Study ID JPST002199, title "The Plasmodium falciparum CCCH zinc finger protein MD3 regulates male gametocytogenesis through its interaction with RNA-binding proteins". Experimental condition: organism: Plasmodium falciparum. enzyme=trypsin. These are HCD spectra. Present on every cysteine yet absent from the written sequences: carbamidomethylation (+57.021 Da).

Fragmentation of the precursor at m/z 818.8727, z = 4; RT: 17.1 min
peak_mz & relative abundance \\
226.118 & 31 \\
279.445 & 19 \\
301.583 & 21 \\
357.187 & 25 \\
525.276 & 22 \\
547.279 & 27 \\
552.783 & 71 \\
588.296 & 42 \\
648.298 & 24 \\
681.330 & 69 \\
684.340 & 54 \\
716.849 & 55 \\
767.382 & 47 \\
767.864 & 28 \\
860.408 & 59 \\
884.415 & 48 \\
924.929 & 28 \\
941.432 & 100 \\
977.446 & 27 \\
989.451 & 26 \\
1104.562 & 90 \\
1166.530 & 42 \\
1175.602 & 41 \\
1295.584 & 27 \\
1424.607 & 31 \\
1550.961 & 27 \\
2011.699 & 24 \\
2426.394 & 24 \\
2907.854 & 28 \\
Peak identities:
547.279  y5
684.340  y6
1104.562  y10
552.783  y10^2+
1175.602  y11
588.296  y11^2+
681.330  y13^2+
716.849  y14^2+
767.382  y15^2+
860.408  y17^2+
924.929  y18^2+
989.451  y19^2+
357.187  b3
525.276  b5
884.415  b8
941.432  b9
1166.530  b11
1295.584  b12
648.298  b12^2+
1424.607  b13
226.118  int. PQ
Best candidate: AERPAEETGPQEEEGETAGEAPVSHHAATER (99%)
Chemical formula: C133H206N42O55 | Calculated mass: 3271.4614 Da | Error: +0.1 ppm | Bond coverage: 15 of 30 | Neutral mass: 3271.462 Da | Cleavage: one end was not made by the enzyme